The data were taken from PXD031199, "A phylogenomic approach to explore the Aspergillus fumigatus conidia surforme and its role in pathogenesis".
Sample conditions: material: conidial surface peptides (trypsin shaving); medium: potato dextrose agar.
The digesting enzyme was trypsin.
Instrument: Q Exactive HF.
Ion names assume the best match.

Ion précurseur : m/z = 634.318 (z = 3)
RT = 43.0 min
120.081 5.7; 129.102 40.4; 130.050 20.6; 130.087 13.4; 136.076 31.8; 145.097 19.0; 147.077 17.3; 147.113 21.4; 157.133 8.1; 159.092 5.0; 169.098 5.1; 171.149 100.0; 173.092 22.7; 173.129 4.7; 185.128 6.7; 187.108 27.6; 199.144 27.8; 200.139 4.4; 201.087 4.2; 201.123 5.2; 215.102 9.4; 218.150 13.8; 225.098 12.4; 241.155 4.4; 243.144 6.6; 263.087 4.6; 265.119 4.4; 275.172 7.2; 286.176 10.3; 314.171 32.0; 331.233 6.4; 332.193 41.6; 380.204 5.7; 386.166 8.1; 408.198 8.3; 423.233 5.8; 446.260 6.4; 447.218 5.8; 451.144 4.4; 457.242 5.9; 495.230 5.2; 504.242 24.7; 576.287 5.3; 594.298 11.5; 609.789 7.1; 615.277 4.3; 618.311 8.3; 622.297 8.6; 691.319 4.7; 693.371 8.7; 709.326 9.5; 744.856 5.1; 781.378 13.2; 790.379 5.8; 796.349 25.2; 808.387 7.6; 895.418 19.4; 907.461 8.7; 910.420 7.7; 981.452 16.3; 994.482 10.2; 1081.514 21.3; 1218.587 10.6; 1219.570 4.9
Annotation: a2 = 171.149 | y4 = 332.193 | y1-18 = 129.102 | b3 = 314.171 | immonium Y = 136.076 | b2 = 199.144 | SV internal = 187.108 | y8 = 796.349 | y6 = 504.242 | y1 = 147.113 | y11 = 1081.514 | y9 = 895.418 | y2 = 218.150 | y1-17 = 130.087 | HS internal = 225.098 | y12 = 1218.587 | a3 = 286.176 | y10 = 994.482 | VD internal = 215.102 | b10 = 907.461 | y3 = 275.172 | y12^2+ = 609.789 | y5 = 447.218 | VHSV internal = 423.233 | y2-17 = 201.123 | SV-18 internal = 169.098 | y16^2+ = 744.856 | y2-18 = 200.139 | y7-18 = 615.277
Interpretation: VVDVGGGVHSVVYEGDGGAK, 99%
Formula: C82H129N23O29
Calculated mass: 1899.9327 Da
Cleavages seen: 14 of 19
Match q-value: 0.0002
Source protein: 6-phosphogluconolactonase (NFIA_082000, A1DFU6)
Precursor neutral mass: 1899.932 Da
Residues the ladder does not order: G5-V8, Y13-E14